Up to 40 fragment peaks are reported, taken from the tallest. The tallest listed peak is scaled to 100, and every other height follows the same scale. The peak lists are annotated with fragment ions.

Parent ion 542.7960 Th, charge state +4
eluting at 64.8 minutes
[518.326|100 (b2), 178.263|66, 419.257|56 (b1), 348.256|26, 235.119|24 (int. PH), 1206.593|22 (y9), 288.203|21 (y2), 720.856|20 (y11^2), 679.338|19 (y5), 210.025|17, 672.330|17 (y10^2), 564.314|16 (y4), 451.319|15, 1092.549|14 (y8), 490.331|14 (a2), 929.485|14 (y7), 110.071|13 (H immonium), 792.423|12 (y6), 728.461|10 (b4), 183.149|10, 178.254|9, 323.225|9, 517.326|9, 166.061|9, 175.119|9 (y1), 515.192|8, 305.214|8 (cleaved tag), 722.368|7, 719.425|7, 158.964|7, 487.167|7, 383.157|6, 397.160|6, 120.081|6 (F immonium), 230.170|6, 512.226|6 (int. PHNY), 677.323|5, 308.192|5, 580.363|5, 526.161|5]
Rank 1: [TMTpro]-NVPLPHNYHIDFEIR (prob. 0.99)
Modified residues: a TMTpro tag on the N-terminus; Formula: C94[13C]7H151N25[15N]2O26; Calculated monoisotopic mass: 2167.1499 Da; Precursor mass error: +2.3 ppm; Matched intensity: 62%; Bond coverage: 12 of 14; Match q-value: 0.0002; Observed mass: 2167.155 Da

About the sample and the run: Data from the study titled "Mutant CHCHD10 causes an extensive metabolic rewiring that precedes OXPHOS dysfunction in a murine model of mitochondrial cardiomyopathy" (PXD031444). The sample under study is from Mus musculus. Experimental condition: material: heart. Digestion enzyme: trypsin. How were the spectra acquired? On Orbitrap Fusion Lumos, using HCD.